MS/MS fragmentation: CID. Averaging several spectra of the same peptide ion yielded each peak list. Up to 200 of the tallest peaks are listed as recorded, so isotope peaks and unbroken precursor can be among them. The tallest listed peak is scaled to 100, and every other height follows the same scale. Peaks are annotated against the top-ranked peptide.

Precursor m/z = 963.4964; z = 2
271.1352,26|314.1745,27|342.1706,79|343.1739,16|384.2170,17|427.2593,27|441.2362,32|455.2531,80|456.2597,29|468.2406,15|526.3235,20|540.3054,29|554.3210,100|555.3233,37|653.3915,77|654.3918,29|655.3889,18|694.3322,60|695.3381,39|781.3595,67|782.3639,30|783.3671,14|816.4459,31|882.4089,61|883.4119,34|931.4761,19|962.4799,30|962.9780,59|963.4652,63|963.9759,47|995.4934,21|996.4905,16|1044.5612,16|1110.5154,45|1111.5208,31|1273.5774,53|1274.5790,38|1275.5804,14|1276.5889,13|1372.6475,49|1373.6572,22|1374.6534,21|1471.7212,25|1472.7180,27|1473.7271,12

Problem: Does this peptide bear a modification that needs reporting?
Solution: None.

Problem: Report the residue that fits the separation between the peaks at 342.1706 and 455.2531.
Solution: gap=113.0825; residue=leucine or isoleucine (L/I); residue mass=113.0841

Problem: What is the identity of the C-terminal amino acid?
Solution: K = lysine.

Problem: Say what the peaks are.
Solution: [(271.1352, "b4"), (314.1745, "a5"), (342.1706, "b5"), (343.1739, "b5 isotope"), (427.2593, "a6"), (455.2531, "b6"), (456.2597, "b6 isotope"), (468.2406, "y4"), (526.3235, "a7"), (554.3210, "b7"), (555.3233, "b7 isotope"), (653.3915, "b8"), (654.3918, "b8 isotope"), (655.3889, "b8 2nd isotope"), (694.3322, "y6"), (695.3381, "y6 isotope"), (781.3595, "y7"), (782.3639, "y7 isotope"), (783.3671, "y7 2nd isotope"), (816.4459, "b9"), (882.4089, "y8"), (883.4119, "y8 isotope"), (931.4761, "b10"), (995.4934, "y9"), (996.4905, "y9 isotope"), (1044.5612, "b11"), (1110.5154, "y10"), (1111.5208, "y10 isotope"), (1273.5774, "y11"), (1274.5790, "y11 isotope"), (1275.5804, "y11 2nd isotope"), (1276.5889, "y11 3rd isotope"), (1372.6475, "y12"), (1373.6572, "y12 isotope"), (1374.6534, "y12 2nd isotope"), (1471.7212, "y13"), (1472.7180, "y13 isotope"), (1473.7271, "y13 2nd isotope")]

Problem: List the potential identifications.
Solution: GAAAAIVVYDITSPESFSK, firm, 99%

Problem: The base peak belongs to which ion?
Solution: Ion: b7. m/z: 554.3210. Corresponds to the first 7 residues (GAAAAIV), charge 1+.

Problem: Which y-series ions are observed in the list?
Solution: y4, y6, y7, y8, y9, y10, y11, y12 and y13.

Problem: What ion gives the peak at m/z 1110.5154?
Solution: The ion at m/z 1110.5154 is y10, corresponding to the last 10 residues (DITSPESFSK), charge 1+.

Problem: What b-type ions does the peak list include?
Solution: b4, b5, b6, b7, b8, b9, b10 and b11.